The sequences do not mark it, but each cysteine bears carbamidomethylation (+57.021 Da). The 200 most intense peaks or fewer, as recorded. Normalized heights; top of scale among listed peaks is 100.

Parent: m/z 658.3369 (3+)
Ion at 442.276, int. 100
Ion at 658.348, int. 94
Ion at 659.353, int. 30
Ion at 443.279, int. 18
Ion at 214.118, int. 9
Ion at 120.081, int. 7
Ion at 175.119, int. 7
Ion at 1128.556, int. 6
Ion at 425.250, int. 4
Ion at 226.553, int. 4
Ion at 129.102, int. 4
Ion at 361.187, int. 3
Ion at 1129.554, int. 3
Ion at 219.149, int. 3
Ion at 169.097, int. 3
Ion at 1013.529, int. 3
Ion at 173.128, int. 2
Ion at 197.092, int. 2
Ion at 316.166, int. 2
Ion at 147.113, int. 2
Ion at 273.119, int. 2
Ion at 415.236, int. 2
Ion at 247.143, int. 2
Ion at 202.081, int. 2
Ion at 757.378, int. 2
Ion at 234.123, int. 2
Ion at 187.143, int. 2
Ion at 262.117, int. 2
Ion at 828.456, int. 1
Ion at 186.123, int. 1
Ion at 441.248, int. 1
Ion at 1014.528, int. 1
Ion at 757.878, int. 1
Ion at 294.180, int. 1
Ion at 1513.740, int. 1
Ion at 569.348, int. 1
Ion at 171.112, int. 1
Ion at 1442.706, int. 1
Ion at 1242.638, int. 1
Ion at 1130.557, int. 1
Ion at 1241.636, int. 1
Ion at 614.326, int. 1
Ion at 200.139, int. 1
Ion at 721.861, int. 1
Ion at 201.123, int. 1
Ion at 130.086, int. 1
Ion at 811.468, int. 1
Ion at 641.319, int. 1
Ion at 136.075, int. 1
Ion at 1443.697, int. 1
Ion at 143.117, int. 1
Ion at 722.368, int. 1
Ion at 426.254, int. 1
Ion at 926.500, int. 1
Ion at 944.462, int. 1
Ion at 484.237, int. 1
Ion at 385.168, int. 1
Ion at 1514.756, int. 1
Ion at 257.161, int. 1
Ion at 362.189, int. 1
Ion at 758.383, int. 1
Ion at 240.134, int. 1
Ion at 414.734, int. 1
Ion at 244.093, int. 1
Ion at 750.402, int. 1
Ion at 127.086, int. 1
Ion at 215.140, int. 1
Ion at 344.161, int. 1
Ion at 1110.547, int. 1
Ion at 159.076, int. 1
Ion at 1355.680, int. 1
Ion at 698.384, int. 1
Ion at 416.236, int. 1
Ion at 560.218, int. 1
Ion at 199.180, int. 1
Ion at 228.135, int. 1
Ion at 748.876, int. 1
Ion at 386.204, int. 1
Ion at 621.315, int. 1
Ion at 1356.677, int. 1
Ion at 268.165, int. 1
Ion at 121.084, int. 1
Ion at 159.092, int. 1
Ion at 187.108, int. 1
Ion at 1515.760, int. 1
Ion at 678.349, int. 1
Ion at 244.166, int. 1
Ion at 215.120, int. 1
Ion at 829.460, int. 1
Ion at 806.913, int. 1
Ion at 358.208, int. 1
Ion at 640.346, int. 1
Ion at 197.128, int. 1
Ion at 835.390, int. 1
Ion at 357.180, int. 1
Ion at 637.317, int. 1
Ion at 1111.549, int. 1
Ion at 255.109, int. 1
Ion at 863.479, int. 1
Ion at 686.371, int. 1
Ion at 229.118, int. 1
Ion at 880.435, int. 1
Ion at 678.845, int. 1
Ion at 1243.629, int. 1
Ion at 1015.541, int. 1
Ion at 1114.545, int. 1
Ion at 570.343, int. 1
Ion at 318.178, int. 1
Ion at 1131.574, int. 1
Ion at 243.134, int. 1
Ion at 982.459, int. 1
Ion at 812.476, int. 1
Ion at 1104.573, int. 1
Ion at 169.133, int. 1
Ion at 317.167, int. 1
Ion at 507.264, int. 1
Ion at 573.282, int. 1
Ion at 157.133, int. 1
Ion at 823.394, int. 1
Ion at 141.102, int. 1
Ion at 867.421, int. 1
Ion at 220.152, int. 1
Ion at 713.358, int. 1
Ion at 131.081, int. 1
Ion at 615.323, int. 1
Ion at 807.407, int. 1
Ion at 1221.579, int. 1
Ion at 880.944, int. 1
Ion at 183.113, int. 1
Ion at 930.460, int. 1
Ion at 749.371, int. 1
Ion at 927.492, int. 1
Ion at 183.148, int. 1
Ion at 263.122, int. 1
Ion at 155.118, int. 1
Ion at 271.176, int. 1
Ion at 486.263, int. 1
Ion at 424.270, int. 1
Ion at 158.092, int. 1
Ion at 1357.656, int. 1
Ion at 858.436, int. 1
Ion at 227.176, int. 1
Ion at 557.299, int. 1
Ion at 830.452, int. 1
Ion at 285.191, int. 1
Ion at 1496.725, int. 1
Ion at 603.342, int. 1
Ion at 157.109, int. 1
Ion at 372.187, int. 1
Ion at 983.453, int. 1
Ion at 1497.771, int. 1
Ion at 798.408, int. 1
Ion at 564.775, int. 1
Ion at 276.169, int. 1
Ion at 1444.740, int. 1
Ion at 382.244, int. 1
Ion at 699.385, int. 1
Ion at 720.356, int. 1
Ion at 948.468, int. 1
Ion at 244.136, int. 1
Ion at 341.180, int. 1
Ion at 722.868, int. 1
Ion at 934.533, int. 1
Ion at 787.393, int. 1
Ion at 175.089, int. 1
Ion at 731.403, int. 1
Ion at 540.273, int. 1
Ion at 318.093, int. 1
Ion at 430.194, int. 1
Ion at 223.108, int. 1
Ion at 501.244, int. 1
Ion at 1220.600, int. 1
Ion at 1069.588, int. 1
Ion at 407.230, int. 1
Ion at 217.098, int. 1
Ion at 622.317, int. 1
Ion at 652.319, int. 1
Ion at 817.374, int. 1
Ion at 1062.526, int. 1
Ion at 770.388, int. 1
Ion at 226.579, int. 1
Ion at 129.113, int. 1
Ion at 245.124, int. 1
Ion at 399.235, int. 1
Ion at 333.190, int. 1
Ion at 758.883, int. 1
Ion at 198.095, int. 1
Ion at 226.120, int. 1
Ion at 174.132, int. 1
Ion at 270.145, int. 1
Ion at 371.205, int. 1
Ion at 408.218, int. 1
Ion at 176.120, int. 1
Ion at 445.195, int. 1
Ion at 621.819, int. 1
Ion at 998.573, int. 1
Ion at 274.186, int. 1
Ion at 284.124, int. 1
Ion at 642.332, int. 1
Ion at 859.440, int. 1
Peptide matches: {"VNFVASNIDSDLEKFFK": "99%"}
Calculated monoisotopic mass: 1971.9942 Da
Mass error: -2.7 ppm
Cleavages seen: 15 of 16
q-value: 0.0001
Source protein: ABC-type branched-chain amino acid transport system, periplasmic component (Ferpe_0895, H9UBW4)
Residues: 47-63
Species: Fervidobacterium pennivorans
Order not shown by the fragments: V1-N2
Peak annotations: 120.08 -> immonium F, 121.08 -> immonium F iso1, 129.10 -> y1-H2O, 130.09 -> y1-NH3, 147.11 -> y1, 186.12 -> a2, 197.09 -> b2-NH3, 198.10 -> b2-NH3 iso1, 214.12 -> b2, 215.12 -> b2 iso1, 255.11 -> internal ASN-H2O, 273.12 -> internal ASN, 276.17 -> y2-H2O, 294.18 -> y2, 318.09 -> internal DSD, 318.18 -> internal FVA, 333.19 -> a3, 341.18 -> y5-NH3^2, 344.16 -> b3-NH3, 361.19 -> b3, 362.19 -> b3 iso1, 372.19 -> internal VASN, 386.20 -> internal ASNI, 430.19 -> internal SNID, 441.25 -> y3, 445.20 -> internal SDLE, 507.26 -> y8^2, 564.78 -> y9^2, 569.35 -> y4, 678.35 -> y11^2, 678.85 -> y11^2 iso1, 698.38 -> y5, 699.39 -> y5 iso1, 721.86 -> y12^2, 722.37 -> y12^2 iso1, 722.87 -> y12^2 iso2, 757.38 -> y13^2, 757.88 -> y13^2 iso1, 758.38 -> y13^2 iso2, 758.88 -> y13^2 iso3, 806.91 -> y14^2, 811.47 -> y6, 812.48 -> y6 iso1, 926.50 -> y7, 1013.53 -> y8, 1014.53 -> y8 iso1, 1110.55 -> y9-H2O, 1111.55 -> y9-H2O iso1, 1128.56 -> y9, 1129.55 -> y9 iso1, 1130.56 -> y9 iso2, 1241.64 -> y10, 1242.64 -> y10 iso1, 1355.68 -> y11, 1356.68 -> y11 iso1, 1442.71 -> y12, 1496.73 -> y13-NH3, 1513.74 -> y13, 1514.76 -> y13 iso1, 1515.76 -> y13 iso2

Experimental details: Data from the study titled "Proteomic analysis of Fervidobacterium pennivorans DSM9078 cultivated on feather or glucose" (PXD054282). The sample was obtained from Fervidobacterium pennivorans DSM 9078. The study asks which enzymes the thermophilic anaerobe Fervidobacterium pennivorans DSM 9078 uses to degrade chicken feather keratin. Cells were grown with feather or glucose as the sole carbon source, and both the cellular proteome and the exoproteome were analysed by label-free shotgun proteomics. Conditions of this sample: strain: DSM 9078; genome: CP003260. Protease used: trypsin. The mass spectrometer was Orbitrap Exploris 480.